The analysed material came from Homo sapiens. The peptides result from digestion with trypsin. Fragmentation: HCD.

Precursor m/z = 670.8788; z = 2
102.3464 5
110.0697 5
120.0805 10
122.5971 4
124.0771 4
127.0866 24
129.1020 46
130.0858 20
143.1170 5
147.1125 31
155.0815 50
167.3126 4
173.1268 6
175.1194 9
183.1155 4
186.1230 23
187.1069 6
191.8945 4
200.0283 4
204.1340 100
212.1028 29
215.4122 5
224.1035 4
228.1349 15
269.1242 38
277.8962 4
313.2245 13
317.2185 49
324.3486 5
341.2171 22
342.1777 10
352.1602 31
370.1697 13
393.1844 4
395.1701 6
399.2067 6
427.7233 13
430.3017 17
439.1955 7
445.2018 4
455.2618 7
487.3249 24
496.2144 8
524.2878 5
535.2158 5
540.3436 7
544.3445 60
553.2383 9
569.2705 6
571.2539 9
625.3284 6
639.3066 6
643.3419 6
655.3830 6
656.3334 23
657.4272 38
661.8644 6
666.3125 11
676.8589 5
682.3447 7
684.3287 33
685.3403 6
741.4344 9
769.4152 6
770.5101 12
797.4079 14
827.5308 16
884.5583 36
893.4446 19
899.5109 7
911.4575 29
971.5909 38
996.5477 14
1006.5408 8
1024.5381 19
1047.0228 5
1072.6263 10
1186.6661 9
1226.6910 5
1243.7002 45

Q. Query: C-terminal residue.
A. Residue: lysine (K).

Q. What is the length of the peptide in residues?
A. 16 residues long.

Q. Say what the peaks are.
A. a2 127.0866; y1-H2O 129.1020; y1-NH3 130.0858; y1 147.1125; b2 155.0815; y2-H2O 186.1230; y2-NH3 187.1069; y2 204.1340; b3 212.1028; int. GGL 228.1349; b4 269.1242; y3 317.2185; int. GGLL 341.2171; a5 342.1777; b5-H2O 352.1602; b5 370.1697; y4 430.3017; b6-H2O 439.1955; y5 487.3249; b7-H2O 496.2144; y6 544.3445; b8-H2O 553.2383; b8 571.2539; a9 656.3334; y7 657.4272; precursor-H2O 2+ 661.8644; b9-H2O 666.3125; b9 684.3287; a10 769.4152; y8 770.5101; b10 797.4079; y9 827.5308; y10 884.5583; b12-H2O 893.4446; b12 911.4575; y11 971.5909; a13 996.5477; b13-H2O 1006.5408; b13 1024.5381; y12 1072.6263; y14 1186.6661; y15 1243.7002

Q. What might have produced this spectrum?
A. PGGGTSGGLLGGLLGK 0.99

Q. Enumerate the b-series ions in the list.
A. b2, b3, b4, b5, b8, b9, b10, b12 and b13.

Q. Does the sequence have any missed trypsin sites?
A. No missed sites.

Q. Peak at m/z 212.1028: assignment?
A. m/z 212.1028 represents b3, namely the first 3 residues (PGG), charge 1+.

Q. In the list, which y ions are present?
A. y1, y2, y3, y4, y5, y6, y7, y8, y9, y10, y11, y12, y14 and y15.